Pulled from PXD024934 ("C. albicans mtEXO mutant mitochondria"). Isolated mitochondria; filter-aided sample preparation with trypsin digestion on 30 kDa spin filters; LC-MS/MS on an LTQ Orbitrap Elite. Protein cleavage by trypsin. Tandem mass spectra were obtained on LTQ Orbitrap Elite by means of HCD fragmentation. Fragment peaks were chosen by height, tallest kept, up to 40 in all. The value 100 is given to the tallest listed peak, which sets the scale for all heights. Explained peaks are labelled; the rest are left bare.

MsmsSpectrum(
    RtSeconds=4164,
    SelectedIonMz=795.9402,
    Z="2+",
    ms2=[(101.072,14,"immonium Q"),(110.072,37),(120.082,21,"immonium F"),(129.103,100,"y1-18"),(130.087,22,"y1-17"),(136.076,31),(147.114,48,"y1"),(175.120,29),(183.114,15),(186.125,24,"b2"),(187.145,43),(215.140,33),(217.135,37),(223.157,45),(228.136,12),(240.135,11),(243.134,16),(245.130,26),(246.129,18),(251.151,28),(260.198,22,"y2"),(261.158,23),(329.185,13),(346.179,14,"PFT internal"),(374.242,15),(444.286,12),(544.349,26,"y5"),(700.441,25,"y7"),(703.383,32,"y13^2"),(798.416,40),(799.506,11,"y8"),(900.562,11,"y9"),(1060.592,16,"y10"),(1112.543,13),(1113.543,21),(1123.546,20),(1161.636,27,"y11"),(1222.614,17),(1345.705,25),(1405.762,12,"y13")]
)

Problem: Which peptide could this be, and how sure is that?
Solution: GKPFTC(cam)TVGVGQVIK
Estimated probability: 99%